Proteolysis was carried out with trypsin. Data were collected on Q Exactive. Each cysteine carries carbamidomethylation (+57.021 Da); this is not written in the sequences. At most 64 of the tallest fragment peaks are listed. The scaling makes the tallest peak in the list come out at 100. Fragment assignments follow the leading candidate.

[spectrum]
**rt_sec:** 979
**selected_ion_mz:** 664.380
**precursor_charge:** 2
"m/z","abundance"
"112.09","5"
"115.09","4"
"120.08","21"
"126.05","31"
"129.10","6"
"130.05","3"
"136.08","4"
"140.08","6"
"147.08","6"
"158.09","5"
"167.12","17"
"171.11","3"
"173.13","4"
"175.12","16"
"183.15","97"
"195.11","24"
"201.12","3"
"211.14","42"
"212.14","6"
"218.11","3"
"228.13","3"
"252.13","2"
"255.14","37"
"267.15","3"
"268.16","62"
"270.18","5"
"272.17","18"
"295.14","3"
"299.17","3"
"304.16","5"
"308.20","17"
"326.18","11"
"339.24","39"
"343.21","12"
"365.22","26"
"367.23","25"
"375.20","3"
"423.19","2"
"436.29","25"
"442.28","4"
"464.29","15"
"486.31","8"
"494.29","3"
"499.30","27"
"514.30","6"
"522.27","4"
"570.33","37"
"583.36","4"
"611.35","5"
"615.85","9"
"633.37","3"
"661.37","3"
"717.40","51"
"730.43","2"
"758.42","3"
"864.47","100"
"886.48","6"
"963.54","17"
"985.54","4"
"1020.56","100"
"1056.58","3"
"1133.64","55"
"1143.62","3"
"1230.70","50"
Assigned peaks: 175.12 y1 +R, 272.17 y2 +P, 343.21 y3 +A, 442.28 y4 +V, 499.30 y5 +G, 570.33 y6 +A, 717.40 y7 +F, 864.47 y8 +F, 963.54 y9 +V, 1020.56 y10 +G, 1133.64 y11 +L, 1230.70 y12 +P, 615.85 y12++, 195.11 b2 +PP, 308.20 b3 +L, 365.22 b4 +G, 464.29 b5 +V, 611.35 b6 +F, 758.42 b7 +F, 886.48 b9 +AG, 985.54 b10 +V, 1056.58 b11 +A, 158.09 y1-NH3, 255.14 y2-NH3, 326.18 y3-NH3, 167.12 a2, 436.29 a5, 583.36 a6, 730.43 a7, 171.11 LG internal, 183.15 PL-CO internal, 211.14 PL internal, 228.13 AGV internal, 267.15 FF-CO internal, 268.16 PLG internal, 270.18 LGV internal, 295.14 FF internal, 299.17 AGVA internal, 304.16 GVF internal, 367.23 PLGV internal, 375.20 FAGV internal, 514.30 PLGVF internal, 661.37 PLGVFF internal, 112.09 Imm-R-NH3, 120.08 Imm-F
Ranked matches:
1. PPLGVFFAGVAPR: 99%
Modified residues: none
Molecular formula: C65H98N16O14
Bonds covered: 12 of 12
Precursor neutral mass: 1326.745 Da
Residues whose order the peaks leave open: none